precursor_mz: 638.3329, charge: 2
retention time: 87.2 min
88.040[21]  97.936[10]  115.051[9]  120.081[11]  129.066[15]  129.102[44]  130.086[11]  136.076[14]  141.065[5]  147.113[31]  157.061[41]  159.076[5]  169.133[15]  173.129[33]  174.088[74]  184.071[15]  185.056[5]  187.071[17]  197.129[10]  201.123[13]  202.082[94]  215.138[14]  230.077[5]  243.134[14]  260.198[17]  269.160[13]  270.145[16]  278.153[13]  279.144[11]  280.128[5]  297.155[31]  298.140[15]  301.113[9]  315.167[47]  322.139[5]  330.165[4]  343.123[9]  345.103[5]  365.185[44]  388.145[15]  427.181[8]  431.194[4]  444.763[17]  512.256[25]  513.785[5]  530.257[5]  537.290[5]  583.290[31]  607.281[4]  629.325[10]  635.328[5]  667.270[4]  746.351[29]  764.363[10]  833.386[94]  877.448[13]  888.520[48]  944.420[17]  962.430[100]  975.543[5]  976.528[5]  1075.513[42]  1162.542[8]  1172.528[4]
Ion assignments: {"888.520": "y8", "129.102": "y1-H2O", "147.113": "y1", "88.040": "immonium D", "187.071": "b2", "444.763": "y8++", "260.198": "y2", "388.145": "b4", "120.081": "immonium F", "130.086": "y1-NH3", "629.325": "parent-H2O++", "301.113": "b3", "159.076": "a2", "975.543": "y9"}
Top candidate: ADNSPAFDVVLK
Reliability: 90%
Modifications: none
Formula: C57H90N14O19
Monoisotopic mass: 1274.6507 Da
Precursor mass error: +0.5 ppm
Explained intensity: 20%
Bonds covered: 5 of 11
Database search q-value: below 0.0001
Protein: ATP-binding cassette sub-family F member 1 (NEMVEDRAFT_v1g172449, A7SNE4)
Taxon: Nematostella vectensis
Observed mass: 1274.651 Da
Residues whose order the peaks leave open: A1-D2, P5-V10

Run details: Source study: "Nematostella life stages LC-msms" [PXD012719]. Biological source: Nematostella vectensis. Proteins were cut into peptides with trypsin. Tandem mass spectra were obtained on Q Exactive by means of HCD fragmentation.